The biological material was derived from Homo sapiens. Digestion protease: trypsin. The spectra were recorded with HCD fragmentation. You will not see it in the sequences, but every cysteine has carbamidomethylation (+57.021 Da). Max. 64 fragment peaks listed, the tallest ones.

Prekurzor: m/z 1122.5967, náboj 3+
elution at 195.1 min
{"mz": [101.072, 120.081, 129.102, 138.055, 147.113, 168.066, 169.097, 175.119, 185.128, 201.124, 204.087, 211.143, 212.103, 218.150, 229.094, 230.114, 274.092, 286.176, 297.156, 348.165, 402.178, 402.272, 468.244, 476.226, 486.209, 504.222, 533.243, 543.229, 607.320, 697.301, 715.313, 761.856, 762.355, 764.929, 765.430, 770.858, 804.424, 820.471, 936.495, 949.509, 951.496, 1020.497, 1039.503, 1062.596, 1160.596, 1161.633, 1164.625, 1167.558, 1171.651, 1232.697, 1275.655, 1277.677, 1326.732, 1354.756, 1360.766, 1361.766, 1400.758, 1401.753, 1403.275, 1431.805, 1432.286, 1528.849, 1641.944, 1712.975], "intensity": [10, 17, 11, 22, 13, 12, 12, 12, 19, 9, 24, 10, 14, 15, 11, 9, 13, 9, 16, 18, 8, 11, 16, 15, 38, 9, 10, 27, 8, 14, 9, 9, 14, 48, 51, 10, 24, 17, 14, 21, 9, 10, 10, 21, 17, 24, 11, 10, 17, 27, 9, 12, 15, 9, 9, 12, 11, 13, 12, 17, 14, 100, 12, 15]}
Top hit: GGGGFGAGPGPGGLQSGQTIALPAQGLIEFRDALAK
Certainty: confident
Runners-up: -
Modifications: none
Formula: C149H237N43O46
Theoretical neutral mass: 3364.7528 Da
Residues the ladder does not order: F5-A7, P11-L14, S16-I20, G26-L27, F30-D32, A33-L34
Assigned peaks: Q immonium 101.072 | F immonium 120.081 | y1-H2O 129.102 | y1 147.113 | int(PA) 169.097 | int(IA) 185.128 | y2-NH3 201.124 | int(LP) 211.143 | int(GPG) 212.103 | y2 218.150 | b4 229.094 | int(QT) 230.114 | int(TIA) 286.176 | int(PAQ) 297.156 | y4 402.272 | a7 476.226 | b7-H2O 486.209 | b7 504.222 | b8-H2O 543.229 | b10-H2O 697.301 | b10 715.313 | y14²⁺ 764.929 | y14²⁺+i 765.430 | y7 820.471 | y8 949.509 | b14 1039.503 | y9 1062.596 | b15 1167.558 | y11 1232.697 | y27²⁺ 1354.756 | y12 1360.766 | y12+i 1361.766 | y28²⁺ 1403.275 | y13 1431.805 | y14 1528.849 | y15 1641.944 | y16 1712.975